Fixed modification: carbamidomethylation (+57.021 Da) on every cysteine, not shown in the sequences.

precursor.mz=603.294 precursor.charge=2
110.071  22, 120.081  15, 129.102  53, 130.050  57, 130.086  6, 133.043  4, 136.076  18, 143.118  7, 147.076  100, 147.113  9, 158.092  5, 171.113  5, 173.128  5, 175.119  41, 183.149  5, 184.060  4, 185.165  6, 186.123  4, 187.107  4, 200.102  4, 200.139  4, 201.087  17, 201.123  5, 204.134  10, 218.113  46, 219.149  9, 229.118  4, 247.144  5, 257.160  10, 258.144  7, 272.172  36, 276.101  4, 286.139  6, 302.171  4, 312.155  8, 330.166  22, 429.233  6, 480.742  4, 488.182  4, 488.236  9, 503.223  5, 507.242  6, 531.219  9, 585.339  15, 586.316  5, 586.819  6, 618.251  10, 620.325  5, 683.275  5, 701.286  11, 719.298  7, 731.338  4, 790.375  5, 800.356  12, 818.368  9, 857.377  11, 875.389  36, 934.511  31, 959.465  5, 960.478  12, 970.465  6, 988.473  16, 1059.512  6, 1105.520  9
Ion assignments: y1 147.076, y2 218.113, b4 531.219, b5 618.251, b6 719.298, b7 818.368, b8 875.389, b9 988.473, b10 1059.512, y1-NH3 130.050, y2-H2O 200.102, y2-NH3 201.087, b6-H2O 701.286, b7-H2O 800.356, b8-H2O 857.377, b9-H2O 970.465, a4 503.223, a7 790.375, a9 960.478, internal GL-CO 143.118, internal GL 171.113, internal TV-CO 173.128, internal TV 201.123, internal TVG 258.144, immonium H 110.071, immonium Y 136.076
Ranking:
1. YTEHSTVGLAQ (confident)
Modified residues: none
Theoretical neutral mass: 1204.5724 Da
Explained intensity: 54%
Order not shown by the fragments: Y1-H4

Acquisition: The sample originates from Bos taurus. Sample conditions: material: rod outer segment membranes. The protease here was trypsin. The mass spectrometer used was Orbitrap Exploris 480, with HCD as the fragmentation method.